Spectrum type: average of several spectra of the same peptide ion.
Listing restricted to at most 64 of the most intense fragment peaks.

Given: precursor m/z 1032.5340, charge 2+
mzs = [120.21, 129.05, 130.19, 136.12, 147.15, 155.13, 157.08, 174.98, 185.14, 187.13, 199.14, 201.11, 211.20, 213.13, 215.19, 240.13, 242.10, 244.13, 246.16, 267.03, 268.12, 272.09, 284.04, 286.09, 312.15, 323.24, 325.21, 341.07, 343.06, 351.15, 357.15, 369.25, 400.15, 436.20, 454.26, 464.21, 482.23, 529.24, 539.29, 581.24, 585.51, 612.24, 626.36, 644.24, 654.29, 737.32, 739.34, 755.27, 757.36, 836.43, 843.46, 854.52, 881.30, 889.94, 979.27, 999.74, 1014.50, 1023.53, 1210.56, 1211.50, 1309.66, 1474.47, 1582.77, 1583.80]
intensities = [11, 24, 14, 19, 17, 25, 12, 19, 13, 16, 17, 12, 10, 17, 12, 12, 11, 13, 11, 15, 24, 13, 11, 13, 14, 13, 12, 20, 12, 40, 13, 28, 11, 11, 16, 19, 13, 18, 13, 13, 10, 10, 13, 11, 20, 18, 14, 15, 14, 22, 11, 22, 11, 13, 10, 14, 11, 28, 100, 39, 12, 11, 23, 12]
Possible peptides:
#1 PGLTIGDTVPNLELDSTHGK (prob. 0.99)
Modifications: none
Formula: C89H146N24O32
Calculated monoisotopic mass: 2063.0535 Da
Cleavages seen: 13 of 19
Protein's organism: Zea mays
Stretches of unproven order: P1-G2, P10-E13, S16-T17, H18-G19
Ions assigned: y1 = 147.15; y3 = 341.07; y5 = 529.24; y6 = 644.24; y7 = 757.36; y11 = 1210.56; y12 = 1309.66; y15 = 1582.77; b2 = 155.13; b3 = 268.12; b4 = 369.25; b5 = 482.23; b6 = 539.29; b7 = 654.29; b8 = 755.27; b9 = 854.52; y1-H2O = 129.05; y2-NH3 = 187.13; y3-H2O = 323.24; y7-H2O = 739.34; b4-H2O = 351.15; b5-H2O = 464.21; b8-H2O = 737.32; b9-H2O = 836.43; a3 = 240.13; a5 = 454.26; a7 = 626.36; parent-H2O^2 = 1023.53; y11 13C = 1211.50; y15 13C = 1583.80

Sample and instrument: Material from Zea mays was analysed. Precursor fragmentation: HCD. Fragment tolerance: 0.5 m/z.